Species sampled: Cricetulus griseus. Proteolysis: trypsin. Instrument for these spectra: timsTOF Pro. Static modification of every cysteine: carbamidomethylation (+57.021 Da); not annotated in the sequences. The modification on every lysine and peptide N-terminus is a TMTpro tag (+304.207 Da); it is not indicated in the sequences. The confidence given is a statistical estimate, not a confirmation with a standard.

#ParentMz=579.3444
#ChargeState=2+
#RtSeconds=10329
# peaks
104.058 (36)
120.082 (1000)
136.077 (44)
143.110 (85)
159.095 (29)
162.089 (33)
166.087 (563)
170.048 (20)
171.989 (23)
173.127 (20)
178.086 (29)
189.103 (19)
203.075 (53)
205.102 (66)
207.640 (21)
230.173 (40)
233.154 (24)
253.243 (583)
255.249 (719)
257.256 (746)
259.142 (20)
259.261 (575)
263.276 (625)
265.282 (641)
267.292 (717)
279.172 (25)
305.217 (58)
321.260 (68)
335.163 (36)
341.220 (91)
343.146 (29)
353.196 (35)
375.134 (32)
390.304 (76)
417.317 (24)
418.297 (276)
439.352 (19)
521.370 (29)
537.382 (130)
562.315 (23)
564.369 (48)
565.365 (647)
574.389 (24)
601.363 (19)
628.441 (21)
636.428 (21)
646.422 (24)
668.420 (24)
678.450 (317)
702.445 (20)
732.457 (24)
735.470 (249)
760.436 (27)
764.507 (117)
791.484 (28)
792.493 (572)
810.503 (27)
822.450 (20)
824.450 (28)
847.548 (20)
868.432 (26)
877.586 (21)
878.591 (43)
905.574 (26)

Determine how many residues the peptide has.
It contains 8 residues.

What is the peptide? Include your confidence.
LFIGGLSF
Chance of being right: 0.99
Other contenders: none found

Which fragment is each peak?
120.082 [imm(F)] | 166.087 [y1] | 341.220 [int(IGGL)] | 390.304 [a1] | 418.297 [b1] | 565.365 [b2] | 678.450 [b3] | 735.470 [b4] | 792.493 [b5] | 877.586 [a6] | 905.574 [b6]

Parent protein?
Heterogeneous nuclear ribonucleoprotein A3 (Hnrnpa3, A0A8C2LP26), residues 37 to 44 (shared; other genes: 12).

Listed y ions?
y1.